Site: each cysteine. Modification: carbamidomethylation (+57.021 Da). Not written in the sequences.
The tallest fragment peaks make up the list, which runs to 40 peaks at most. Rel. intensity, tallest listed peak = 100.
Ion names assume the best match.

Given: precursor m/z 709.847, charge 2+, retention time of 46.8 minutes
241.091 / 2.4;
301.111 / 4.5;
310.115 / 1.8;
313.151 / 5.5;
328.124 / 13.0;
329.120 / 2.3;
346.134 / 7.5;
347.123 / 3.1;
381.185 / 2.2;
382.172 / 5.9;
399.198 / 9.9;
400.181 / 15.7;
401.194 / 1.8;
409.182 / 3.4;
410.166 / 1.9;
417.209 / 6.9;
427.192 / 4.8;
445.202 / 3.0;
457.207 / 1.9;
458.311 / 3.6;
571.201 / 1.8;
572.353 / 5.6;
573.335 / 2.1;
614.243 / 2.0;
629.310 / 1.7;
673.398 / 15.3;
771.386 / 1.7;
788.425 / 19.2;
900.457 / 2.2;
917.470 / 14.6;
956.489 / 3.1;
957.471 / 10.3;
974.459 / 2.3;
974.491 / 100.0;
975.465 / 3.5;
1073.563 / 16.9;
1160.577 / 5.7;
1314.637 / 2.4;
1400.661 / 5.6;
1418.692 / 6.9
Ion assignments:
| m/z | ion |
|---|---|
| 458.311 | y4 |
| 572.353 | y5 |
| 673.398 | y6 |
| 788.425 | y7 |
| 917.470 | y8 |
| 974.491 | y9 |
| 1073.563 | y10 |
| 1160.577 | y11 |
| 346.134 | b4 |
| 445.202 | b5 |
| 771.386 | y7-NH3 |
| 900.457 | y8-NH3 |
| 956.489 | y9-H2O |
| 957.471 | y9-NH3 |
| 629.310 | y12-NH3++ |
| 1314.637 | y13-NH3 |
| 241.091 | b3-H2O |
| 328.124 | b4-H2O |
| 427.192 | b5-H2O |
| 614.243 | b7-NH3 |
| 417.209 | a5 |
| 1418.692 | parent |
Putative IDs: {"SGNSVGEDTNALVR": "99%"}
Formula: C56H95N19O24 | Monoisotopic mass: 1417.6797 Da | Explained intensity: 77% | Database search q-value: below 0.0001 | From protein: FAS1 domain-containing protein fsc1 (fsc1, O94439) | Protein's organism: Schizosaccharomyces pombe

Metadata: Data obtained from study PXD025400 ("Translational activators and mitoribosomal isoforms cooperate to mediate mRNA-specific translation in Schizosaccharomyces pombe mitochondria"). The sample originates from Schizosaccharomyces pombe 927. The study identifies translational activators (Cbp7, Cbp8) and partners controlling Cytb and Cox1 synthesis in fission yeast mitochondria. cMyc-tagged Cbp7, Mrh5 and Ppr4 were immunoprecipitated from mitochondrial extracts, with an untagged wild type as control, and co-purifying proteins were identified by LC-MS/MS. Sample details: material: mitochondria; extract: anti-cMyc immunoprecipitate. Digestion enzyme: trypsin. The instrument in this experiment was timsTOF Pro.